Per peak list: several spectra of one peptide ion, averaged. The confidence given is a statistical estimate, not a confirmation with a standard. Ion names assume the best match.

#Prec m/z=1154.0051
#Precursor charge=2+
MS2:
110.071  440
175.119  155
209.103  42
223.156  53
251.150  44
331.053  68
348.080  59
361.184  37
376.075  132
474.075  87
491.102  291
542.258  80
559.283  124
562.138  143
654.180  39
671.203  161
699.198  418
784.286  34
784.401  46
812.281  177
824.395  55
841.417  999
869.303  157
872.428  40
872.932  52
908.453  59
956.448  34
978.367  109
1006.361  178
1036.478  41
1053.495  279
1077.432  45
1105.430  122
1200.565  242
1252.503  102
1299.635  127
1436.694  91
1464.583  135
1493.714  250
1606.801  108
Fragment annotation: 175.119: y1+ +R, 361.184: y3+ +GE, 559.283: y5+ +PT, 784.401: y7+ +PQ, 841.417: y8+ +G, 956.448: y9+ +D, 1053.495: y10+ +P, 1200.565: y11+ +F, 1299.635: y12+ +V, 1436.694: y13+ +H, 1493.714: y14+ +G, 1606.801: y15+ +L, 872.428: y16++ +H, 542.258: y5-NH3+, 824.395: y8-NH3+, 1036.478: y10-NH3+, 209.103: int. AH, 223.156: int. HL-CO, 251.150: int. HL, 110.071: imm(H), 872.932: y16++ isotope
Possible identities:
1) CGNCDAHLGHVFPDGPQPTGER | 99%
Modifications: none
Formula: C96H143N31O32S2
Calculated mass: 2305.9957 Da
Matched intensity: 57%
Cleavages seen: 13 of 21
Protein match: Peptide methionine sulfoxide reductase MsrB (msrB, P0A746)
Position in protein: 95-116
Organism: Escherichia coli
Residues the ladder does not order: C1-A6, P16-Q17, P18-T19, G20-E21

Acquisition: The origin of the sample is Escherichia coli. For these spectra the fragmentation method was HCD.